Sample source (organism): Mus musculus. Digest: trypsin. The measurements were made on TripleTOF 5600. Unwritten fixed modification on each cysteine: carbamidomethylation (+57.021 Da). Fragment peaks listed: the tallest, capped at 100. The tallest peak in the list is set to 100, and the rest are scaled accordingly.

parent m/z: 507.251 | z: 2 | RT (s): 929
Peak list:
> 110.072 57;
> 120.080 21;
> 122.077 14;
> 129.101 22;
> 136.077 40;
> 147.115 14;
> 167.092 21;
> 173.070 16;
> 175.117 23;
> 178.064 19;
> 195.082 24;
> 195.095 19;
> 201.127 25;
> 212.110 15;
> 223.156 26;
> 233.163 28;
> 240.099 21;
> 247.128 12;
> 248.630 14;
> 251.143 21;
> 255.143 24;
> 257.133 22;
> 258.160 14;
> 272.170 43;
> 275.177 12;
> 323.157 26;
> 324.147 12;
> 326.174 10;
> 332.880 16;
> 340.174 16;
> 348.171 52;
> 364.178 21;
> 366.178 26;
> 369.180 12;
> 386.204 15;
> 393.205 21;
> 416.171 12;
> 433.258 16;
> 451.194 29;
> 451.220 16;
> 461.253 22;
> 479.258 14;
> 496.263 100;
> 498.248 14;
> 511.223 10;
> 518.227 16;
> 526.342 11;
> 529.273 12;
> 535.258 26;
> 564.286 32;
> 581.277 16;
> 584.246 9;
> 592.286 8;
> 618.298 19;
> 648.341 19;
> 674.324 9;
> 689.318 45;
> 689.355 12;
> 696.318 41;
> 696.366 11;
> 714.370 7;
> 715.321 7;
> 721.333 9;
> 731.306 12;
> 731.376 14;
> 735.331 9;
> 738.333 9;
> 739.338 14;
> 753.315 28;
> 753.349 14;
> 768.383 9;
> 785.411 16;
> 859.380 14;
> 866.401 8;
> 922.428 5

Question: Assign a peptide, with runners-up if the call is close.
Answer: EVHIMEQK
Confidence in the match: 0.90

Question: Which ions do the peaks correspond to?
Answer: 147.115 y1, 275.177 y2, 535.258 y4, 648.341 y5, 785.411 y6, 393.205 y6²⁺, 366.178 b3, 479.258 b4, 739.338 b6, 386.204 y3-H2O, 518.227 y4-NH3, 768.383 y6-NH3, 348.171 b3-H2O, 461.253 b4-H2O, 592.286 b5-H2O, 721.333 b6-H2O, 201.127 a2, 498.248 p-H2O²⁺, 110.072 imm. H

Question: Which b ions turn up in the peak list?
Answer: b3, b4 and b6.